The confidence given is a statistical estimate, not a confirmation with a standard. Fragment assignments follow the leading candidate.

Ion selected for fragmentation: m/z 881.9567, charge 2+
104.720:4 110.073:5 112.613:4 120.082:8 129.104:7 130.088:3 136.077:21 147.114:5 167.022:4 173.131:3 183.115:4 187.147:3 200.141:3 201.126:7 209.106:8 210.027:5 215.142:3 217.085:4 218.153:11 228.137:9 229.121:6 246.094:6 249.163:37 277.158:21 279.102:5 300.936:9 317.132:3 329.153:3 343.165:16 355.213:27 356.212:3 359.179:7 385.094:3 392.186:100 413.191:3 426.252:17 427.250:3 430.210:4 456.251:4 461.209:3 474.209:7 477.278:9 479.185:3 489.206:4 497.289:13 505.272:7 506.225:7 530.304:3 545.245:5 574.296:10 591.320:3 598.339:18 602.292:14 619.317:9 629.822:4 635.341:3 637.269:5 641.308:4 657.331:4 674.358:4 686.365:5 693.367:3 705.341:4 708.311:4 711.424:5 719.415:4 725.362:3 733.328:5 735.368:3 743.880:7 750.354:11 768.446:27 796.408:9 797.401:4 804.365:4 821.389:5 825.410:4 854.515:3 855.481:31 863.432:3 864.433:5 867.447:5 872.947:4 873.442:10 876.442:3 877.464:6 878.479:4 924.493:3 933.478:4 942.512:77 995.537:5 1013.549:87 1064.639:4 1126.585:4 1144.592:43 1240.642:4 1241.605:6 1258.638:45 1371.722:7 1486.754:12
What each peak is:
147.114: y1
218.153: y2
355.213: y3
426.252: y4
497.289: y5
598.339: y6
711.424: y7
768.446: y8
855.481: y9
942.512: y10
1013.549: y11
1144.592: y12
1258.638: y13
629.822: y13²⁺
1371.722: y14
686.365: y14²⁺
1486.754: y15
743.880: y15²⁺
825.410: y16²⁺
277.158: b2
392.186: b3
505.272: b4
619.317: b5
750.354: b6
821.389: b7
129.104: y1-H2O
130.088: y1-NH3
200.141: y2-H2O
201.126: y2-NH3
924.493: y10-H2O
995.537: y11-H2O
1126.585: y12-H2O
1241.605: y13-NH3
735.368: y15-NH3²⁺
602.292: b5-NH3
733.328: b6-NH3
804.365: b7-NH3
249.163: a2
477.278: a4
591.320: a5
872.947: precursor-H2O²⁺
873.442: precursor-NH3²⁺
187.147: LT-CO internal
209.106: AH internal
215.142: LT internal
228.137: LN internal
229.121: DL internal
246.094: NM internal
279.102: YD internal
317.132: NMA internal
343.165: DLN internal
359.179: LNM internal
474.209: DLNM internal
110.073: H immonium
136.077: Y immonium
Proposed sequence: LYDLNMASSGLTAAHAK
Conf.: 99%
Runners-up: n/a
Modifications: none
Precursor mass error: +15.2 ppm
Backbone bonds with an ion: 16 of 16
Organism: Leuconostoc gelidum
Measured neutral mass: 1761.899 Da
Stretches of unproven order: none

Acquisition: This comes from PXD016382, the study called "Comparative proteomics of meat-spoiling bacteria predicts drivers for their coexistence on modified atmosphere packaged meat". Sample details: material: bacterial cells; medium: meat simulation medium; time: exponential growth phase. Digestion: trypsin. How were the spectra acquired? On Q Exactive HF-X, using HCD.